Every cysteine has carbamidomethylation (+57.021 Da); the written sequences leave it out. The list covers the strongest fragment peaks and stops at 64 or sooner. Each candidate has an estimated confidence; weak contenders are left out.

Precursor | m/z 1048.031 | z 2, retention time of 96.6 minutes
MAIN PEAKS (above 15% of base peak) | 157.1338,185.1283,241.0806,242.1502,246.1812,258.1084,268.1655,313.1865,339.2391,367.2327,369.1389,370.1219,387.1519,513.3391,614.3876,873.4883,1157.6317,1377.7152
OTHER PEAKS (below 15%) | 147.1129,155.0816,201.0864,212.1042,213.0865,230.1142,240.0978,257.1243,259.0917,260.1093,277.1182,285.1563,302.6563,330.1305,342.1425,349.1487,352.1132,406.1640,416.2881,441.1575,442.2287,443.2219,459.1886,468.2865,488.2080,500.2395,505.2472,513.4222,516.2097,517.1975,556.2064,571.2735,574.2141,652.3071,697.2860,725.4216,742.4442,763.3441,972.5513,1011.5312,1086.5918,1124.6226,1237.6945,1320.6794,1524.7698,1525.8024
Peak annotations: y5 (513.3391); a2 (157.1338); internal QE (258.1084); y6 (614.3876); internal PGL (268.1655); b2 (185.1283); b3 (313.1865); y8 (873.4883); y13 (1377.7152); y11 (1157.6317); internal QEE (387.1519); y2 (246.1812); internal EE-H2O (241.0806); internal LQ (242.1502); internal PGLV (367.2327); internal QEE-H2O (369.1389); y10 (1086.5918); internal QE-H2O (240.0978); y7 (742.4442); internal PG (155.0816); internal QT (230.1142); y14 (1524.7698); b5 (571.2735); y1 (147.1129); y9 (972.5513); b4 (442.2287); internal EE (259.0917); internal ANV (285.1563); internal EF (277.1182); y4 (416.2881); y7-NH3 (725.4216); internal QT-H2O (212.1042); internal YAN (349.1487)
Matches: {"ALQEEFGYANVMQTPGLVK": 0.99}
Modifications: none; Intensity explained: 80%; Bond coverage: 15 of 18; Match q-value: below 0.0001; Residues whose order the peaks leave open: A1-L2, G7-Y8, G16-L17

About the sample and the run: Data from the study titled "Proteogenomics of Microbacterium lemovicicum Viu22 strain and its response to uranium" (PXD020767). In terms of species, the sample is from Microbacterium sp. LEw-1055. The sample: strain: Viu22. Digest: trypsin. What were the spectra measured on? Q Exactive HF.